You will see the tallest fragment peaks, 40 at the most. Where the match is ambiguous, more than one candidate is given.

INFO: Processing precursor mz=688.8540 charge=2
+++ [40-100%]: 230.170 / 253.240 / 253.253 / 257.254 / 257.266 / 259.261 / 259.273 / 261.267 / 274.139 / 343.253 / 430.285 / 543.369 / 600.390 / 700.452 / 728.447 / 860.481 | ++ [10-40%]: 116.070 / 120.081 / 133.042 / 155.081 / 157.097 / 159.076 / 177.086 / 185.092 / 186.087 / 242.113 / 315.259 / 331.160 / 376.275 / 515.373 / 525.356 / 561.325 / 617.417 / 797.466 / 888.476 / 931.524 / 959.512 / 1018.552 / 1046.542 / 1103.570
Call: (tmt)-LSLGQC(cam)ASGPSA [near certain, 99%]
Theoretical neutral mass: 1375.6969 Da
Intensity explained: 56%
Bond coverage: 10 of 11
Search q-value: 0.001
Measured neutral mass: 1375.693 Da
Residues whose order the peaks leave open: S11-A12
Peak identities: 133.042 [Imm-C(cam)] | 159.076 [y2-H2O] | 177.086 [y2] | 230.170 [tag ion] | 242.113 [int SGP] | 274.139 [y3] | 315.259 [a1] | 331.160 [y4] | 343.253 [b1] | 430.285 [b2] | 515.373 [a3] | 525.356 [b3-H2O] | 543.369 [b3] | 600.390 [b4] | 700.452 [a5] | 728.447 [b5] | 860.481 [a6] | 888.476 [b6] | 931.524 [a7] | 959.512 [b7] | 1018.552 [a8] | 1046.542 [b8] | 1103.570 [b9]

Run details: The biological source of the sample is Mytilus galloprovincialis. Sample details: material: oocytes; multiplexed conditions: seawater control, DMSO 1.5 M, ethylene glycol 1.5 M, each cryoprotectant with flash freezing or monitored slow freezing; fraction: 5. Peptides were produced with trypsin as the protease. The measurements were made on LTQ Orbitrap Elite.